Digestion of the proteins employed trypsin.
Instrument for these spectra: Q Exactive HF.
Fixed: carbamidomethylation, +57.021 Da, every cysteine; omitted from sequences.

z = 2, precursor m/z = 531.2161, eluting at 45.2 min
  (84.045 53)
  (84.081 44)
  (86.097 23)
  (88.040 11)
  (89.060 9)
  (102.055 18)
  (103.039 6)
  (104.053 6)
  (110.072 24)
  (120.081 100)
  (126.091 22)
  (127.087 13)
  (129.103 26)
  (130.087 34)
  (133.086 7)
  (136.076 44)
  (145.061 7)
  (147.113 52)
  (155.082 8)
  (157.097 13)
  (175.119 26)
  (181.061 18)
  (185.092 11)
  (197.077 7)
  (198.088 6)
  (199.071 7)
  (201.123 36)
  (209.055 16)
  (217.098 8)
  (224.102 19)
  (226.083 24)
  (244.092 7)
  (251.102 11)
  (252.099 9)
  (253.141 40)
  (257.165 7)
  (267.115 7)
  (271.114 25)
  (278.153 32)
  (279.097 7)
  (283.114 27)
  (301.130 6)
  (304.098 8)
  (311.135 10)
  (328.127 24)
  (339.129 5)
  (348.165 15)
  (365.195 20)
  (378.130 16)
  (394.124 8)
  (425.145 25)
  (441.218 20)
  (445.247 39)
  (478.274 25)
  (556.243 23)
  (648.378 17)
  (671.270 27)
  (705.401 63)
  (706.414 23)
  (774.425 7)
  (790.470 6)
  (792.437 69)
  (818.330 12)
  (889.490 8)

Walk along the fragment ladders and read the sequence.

Precursor m/z 531.2161, charge 2+, neutral mass 1060.418 Da.

Starting from water plus a proton (19.018), the y series reads from the C-terminus:
y1 147.113: +128.095 = K
y2 278.153: +131.040 = M
y3 441.218: +163.065 = Y
y4 556.243: +115.025 = D
y5 671.270: +115.027 = D
y6 818.330: +147.060 = F
Remainder from the last y ion to MH+: 243.09 = possibly D + Q, or E + N, or G + W (order not shown)

Combined: {243.09}FDDYMK. These steps give only the mass of each gap.

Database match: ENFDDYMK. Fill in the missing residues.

EN accounts for the 243.09 gap (calc. 243.086).
Peptide mass: 1060.417 Da (calculated).

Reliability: 99%
Labelled peaks:
120.08	imm(F)
84.05	imm(E-H2O)
147.11	y1
84.08	imm(K-NH3)
136.08	imm(Y)
130.09	y1-NH3
278.15	y2
671.27	y5
129.10	y1-H2O
226.08	b2-H2O
556.24	y4
441.22	y3
102.06	a1
378.13	int. FDD
818.33	y6
88.04	imm(D)
394.12	int. DDY
244.09	b2
104.05	imm(M)